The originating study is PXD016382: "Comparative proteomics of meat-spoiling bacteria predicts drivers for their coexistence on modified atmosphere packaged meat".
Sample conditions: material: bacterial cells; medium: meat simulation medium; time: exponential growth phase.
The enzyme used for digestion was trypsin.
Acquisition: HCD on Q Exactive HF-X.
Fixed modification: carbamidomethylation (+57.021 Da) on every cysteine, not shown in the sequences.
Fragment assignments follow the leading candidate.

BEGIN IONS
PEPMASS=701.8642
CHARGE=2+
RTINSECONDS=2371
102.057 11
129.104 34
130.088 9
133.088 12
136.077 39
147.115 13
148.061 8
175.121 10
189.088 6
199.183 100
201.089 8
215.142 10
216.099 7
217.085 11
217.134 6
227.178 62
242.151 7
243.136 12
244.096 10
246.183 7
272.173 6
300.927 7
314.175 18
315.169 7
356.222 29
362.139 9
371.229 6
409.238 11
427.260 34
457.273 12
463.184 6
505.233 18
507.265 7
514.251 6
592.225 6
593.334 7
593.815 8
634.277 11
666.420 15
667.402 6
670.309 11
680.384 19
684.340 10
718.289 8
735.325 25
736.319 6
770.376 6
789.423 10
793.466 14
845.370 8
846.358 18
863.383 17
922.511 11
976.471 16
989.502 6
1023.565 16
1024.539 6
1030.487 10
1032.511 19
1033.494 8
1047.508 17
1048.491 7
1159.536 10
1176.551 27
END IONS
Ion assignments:
imm(E)	102.057
y1	148.061
a2	199.183
int(EA)	201.089
int(IE-28)	215.142
b2	227.178
int(LQ)	242.151
int(IE)	243.136
y2-18	244.096
int(IEA)	314.175
b3	356.222
b4	427.260
y4	505.233
y5	634.277
y6	735.325
y7-18	845.370
y7-17	846.358
y7	863.383
y8	976.471
y9-17	1030.487
y9	1047.508
y10-17	1159.536
y10	1176.551
Peptide matches:
1. LIEALQTEKDNE - 99%
Mass error: +10.8 ppm
Intensity explained: 53%
Bonds covered: 8 of 11
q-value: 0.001
Protein's organism: Carnobacterium maltaromaticum
Measured neutral mass: 1401.714 Da